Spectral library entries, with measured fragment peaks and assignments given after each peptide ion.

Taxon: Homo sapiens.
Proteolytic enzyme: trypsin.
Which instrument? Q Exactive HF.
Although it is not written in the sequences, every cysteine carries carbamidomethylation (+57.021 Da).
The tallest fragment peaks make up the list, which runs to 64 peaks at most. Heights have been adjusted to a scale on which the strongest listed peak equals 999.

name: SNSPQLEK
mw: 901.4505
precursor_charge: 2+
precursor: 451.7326
mz: [101.072,129.103,130.086,147.112,157.061,173.112,173.128,175.120,183.116,185.056,202.082,209.034,226.119,258.652,276.155,289.116,295.138,313.151,315.846,389.240,395.214,432.257,463.507,469.245,500.267,507.163,547.284,610.055,614.349,675.379,701.381,800.389]
height: [165,694,232,176,534,144,276,196,132,419,999,133,541,121,158,164,138,134,117,235,189,495,124,136,221,144,602,144,605,253,555,151]
annotation: ["immonium Q","y_1-H2O","y_1-NH3","y_1",null,null,null,null,null,"b_2-NH3","b_2",null,"int. PQ",null,"y_2","b_3","int. SPQ-H2O","int. SPQ",null,"y_3",null,null,null,null,"y_4-NH3",null,null,null,"y_5",null,"y_6",null]
Confidence: 99%

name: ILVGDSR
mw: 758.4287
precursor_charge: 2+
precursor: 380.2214
mz: [110.072,116.290,120.081,126.055,128.107,129.070,129.103,147.114,154.051,158.092,173.128,175.119,185.164,186.171,187.143,189.087,199.181,201.123,217.082,227.177,262.151,285.134,295.150,303.214,310.132,312.177,387.272,434.201,459.244,517.326,533.265,543.363,558.315,646.352]
height: [65,25,106,35,31,24,52,38,40,43,999,396,49,33,38,145,223,198,38,38,312,36,64,32,27,119,43,33,304,27,196,293,491,43]
annotation: [null,null,null,null,null,null,null,null,null,"y_1-NH3",null,"y_1",null,null,null,null,"a_2",null,null,"b_2","y_2",null,null,null,null,null,null,"y_4",null,null,"y_5",null,null,"y_6"]
Confidence: 98%